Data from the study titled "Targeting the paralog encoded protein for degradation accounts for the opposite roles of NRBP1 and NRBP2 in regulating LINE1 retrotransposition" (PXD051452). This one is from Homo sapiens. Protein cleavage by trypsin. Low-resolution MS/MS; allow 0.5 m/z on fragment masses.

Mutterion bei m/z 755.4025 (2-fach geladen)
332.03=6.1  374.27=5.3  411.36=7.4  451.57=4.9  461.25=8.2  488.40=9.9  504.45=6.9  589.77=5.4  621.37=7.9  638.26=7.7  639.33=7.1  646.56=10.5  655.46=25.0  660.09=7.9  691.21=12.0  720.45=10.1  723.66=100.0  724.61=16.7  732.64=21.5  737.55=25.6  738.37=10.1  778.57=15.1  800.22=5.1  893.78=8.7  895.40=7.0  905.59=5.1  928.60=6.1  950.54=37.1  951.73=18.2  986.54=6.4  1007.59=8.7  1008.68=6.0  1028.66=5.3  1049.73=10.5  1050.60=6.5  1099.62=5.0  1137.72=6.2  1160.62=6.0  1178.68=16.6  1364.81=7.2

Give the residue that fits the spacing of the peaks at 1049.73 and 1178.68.
The spacing comes out at 128.95. That corresponds to glutamate (E), residue mass 129.04.

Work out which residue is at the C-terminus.
The residue is lysine (K).

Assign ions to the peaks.
y3: 374.27
y6: 778.57
y7: 893.78
y8: 950.54
y9: 1049.73
y10: 1178.68
y11++: 646.56
b3: 332.03
b4: 461.25
b8: 895.40
y10-H2O: 1160.62
y8 13C: 951.73
y9 13C: 1050.60

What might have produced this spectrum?
M(+15.99)ALEVGDYKINLK
Assignment confidence: confident, 99%

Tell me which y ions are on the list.
y3, y6, y7, y8, y9, y10 and y11.

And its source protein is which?
Cadherin-1 (CDH1, P12830), residues 656 to 668.

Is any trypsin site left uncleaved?
Cleavage did not occur after K9; the total is 1.